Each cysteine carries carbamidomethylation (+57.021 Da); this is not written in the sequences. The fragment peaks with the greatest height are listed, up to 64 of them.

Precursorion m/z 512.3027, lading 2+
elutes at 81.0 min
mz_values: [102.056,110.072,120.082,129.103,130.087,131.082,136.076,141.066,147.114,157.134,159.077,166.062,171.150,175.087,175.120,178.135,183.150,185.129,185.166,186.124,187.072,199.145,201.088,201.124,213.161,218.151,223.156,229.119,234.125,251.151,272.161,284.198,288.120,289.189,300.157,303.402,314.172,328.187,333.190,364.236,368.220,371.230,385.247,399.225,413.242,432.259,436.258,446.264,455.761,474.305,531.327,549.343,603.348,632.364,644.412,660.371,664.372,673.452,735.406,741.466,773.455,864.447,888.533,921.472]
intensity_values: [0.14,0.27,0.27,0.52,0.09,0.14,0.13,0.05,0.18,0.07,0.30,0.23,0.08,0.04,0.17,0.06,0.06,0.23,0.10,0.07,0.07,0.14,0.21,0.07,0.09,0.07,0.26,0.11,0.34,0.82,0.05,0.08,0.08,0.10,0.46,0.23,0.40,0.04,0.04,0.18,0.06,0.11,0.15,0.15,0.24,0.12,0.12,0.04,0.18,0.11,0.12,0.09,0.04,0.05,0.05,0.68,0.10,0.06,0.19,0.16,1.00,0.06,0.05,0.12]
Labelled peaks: [(175.120, "y(1) +R"), (474.305, "y(4) +SLV"), (603.348, "y(5) +E"), (660.371, "y(6) +G"), (773.455, "y(7) +L"), (455.761, "y(8)^2+ +H"), (251.151, "b(2) +LH"), (364.236, "b(3) +L"), (223.156, "a(2)"), (300.157, "int. LGE"), (102.056, "imm E"), (110.072, "imm H")]
Plausible peptides:
- LHLGESLVR, probability 99%
Chemical formula: C45H78N14O13; Calculated mass: 1022.5873 Da; Precursor mass error: +3.5 ppm; Matched intensity: 39%; Cleavages seen: 6 of 8; From protein: LD05679p (Lipt1, Q8SX78); Residues: 212-220; Taxon: Drosophila melanogaster; Measured neutral mass: 1022.591 Da; Stretches of unproven order: S6-V8

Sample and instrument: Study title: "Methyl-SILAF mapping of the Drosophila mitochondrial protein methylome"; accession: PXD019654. Biological source: Drosophila melanogaster. Digested with trypsin. Fragmented by HCD.